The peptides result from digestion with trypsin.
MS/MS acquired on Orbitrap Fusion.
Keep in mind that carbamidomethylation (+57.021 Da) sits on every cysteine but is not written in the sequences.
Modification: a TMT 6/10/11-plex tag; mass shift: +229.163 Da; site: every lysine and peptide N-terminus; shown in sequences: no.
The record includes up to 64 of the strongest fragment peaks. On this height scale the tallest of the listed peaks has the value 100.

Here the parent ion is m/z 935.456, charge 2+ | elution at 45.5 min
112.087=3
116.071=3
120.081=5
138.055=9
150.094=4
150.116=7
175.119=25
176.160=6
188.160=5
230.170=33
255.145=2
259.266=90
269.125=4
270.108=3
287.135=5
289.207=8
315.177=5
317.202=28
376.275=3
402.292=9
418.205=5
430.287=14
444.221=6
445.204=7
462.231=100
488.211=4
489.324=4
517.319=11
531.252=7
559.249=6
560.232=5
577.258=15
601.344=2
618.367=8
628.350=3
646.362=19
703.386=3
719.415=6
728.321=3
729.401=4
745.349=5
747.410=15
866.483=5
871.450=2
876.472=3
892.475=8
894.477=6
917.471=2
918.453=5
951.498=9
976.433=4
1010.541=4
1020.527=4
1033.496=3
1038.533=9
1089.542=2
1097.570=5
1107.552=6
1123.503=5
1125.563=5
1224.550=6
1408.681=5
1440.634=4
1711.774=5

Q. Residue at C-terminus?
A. R = arginine.

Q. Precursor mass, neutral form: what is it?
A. The m/z less the proton mass (1.00728), all multiplied by 2, is 1868.897 Da.

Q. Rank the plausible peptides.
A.
* SLSETFGSSPAN(deam)GTER 0.99

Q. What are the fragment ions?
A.
imm(R-NH3): 112.087
imm(F): 120.081
y1: 175.119
cleaved tag: 230.170
y2-NH3: 287.135
a1: 289.207
b1: 317.202
a2: 402.292
b2: 430.287
y4-H2O: 444.221
y4-NH3: 445.204
y4: 462.231
a3: 489.324
b3: 517.319
y5-H2O: 559.249
y5-NH3: 560.232
y5: 577.258
a4: 618.367
b4-H2O: 628.350
b4: 646.362
a5: 719.415
y7-NH3: 728.321
b5-H2O: 729.401
y7: 745.349
b5: 747.410
a6: 866.483
b6-H2O: 876.472
b6: 894.477
b7: 951.498
y10: 976.433
a8: 1010.541
b8-H2O: 1020.527
b8: 1038.533
a9: 1097.570
b9-H2O: 1107.552
y11: 1123.503
b9: 1125.563
y12: 1224.550
b12: 1408.681
y14: 1440.634